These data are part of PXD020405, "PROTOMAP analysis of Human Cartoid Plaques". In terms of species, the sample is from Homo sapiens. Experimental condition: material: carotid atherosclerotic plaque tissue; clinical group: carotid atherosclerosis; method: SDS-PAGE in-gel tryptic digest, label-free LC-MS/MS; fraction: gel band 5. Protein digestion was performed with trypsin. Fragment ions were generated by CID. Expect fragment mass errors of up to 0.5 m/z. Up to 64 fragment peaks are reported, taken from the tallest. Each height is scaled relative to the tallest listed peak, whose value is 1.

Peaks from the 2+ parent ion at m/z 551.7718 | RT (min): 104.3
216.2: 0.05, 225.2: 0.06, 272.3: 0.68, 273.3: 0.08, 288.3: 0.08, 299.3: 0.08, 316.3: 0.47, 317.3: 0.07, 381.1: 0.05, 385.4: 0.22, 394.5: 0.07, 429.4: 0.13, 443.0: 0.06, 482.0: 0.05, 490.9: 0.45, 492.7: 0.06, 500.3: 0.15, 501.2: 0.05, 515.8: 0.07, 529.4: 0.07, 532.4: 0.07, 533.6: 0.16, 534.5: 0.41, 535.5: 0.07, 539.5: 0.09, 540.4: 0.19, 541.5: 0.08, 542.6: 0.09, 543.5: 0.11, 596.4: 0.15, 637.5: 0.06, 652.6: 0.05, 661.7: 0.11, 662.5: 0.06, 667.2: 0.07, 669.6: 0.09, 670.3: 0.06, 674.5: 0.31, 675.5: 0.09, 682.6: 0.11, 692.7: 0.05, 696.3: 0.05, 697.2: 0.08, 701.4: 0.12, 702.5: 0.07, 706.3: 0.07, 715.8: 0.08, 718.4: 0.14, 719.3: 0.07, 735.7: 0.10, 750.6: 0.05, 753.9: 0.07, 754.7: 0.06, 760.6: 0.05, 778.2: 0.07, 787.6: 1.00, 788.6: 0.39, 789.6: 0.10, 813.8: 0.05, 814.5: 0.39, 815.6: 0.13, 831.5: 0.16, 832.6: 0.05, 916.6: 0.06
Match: WELC[+71.0371]DIPR (prob. 75%)
Matched peaks: y6 787.6 | y2 272.3 | b2 316.3 | y6 M+1 788.6 | y5 674.5 | y3 385.4 | b6 831.5 | b5 718.4 | b3 429.4 | y5 M+1 675.5 | b2-NH3 299.3 | a2 288.3 | b5 M+1 719.3 | y6^2 394.5 | y7 916.6 | b6 M+1 832.6